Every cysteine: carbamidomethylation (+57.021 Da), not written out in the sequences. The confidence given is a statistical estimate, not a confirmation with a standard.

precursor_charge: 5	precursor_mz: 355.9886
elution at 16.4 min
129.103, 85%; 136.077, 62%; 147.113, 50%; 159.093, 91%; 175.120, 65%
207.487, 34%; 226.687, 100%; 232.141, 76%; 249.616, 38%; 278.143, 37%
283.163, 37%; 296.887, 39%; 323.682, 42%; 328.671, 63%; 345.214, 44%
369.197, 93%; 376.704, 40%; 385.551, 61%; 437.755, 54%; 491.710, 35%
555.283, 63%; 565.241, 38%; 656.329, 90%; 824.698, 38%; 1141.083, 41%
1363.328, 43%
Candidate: ICHGKPVTQVTWHGR
Certainty: 0.90
Molecular formula: C78H122N26O20S
Calculated monoisotopic mass: 1774.9049 Da
Matched intensity: 40%
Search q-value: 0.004
Observed mass: 1774.907 Da
Residues whose order the peaks leave open: I1-V10
Labelled peaks: 159.09: W immonium; 175.12: y(1); 232.14: y(2); 278.14: y(4)²⁺; 328.67: y(5)²⁺; 369.20: y(3); 555.28: y(4); 656.33: y(5)

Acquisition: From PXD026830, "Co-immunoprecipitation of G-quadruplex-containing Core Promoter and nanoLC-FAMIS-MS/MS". The sample analysed here came from Homo sapiens. The study asks how G-quadruplex structures in core promoter DNA influence transcription by identifying nuclear proteins that bind a biotin-labeled G4-forming core promoter DNA. Pull-downs with HEK293T nuclear extract were done with or without the G4-stabilizing ligand TMPyP4 (20 µM). Experimental condition: strain: HEK293T; material: nuclear extract; extract: pull-down with biotinylated G4-containing core promoter DNA; treatment: vehicle (DMSO). Digestion protease: trypsin. Fragmentation was carried out by HCD, with Orbitrap Exploris 480 as the instrument.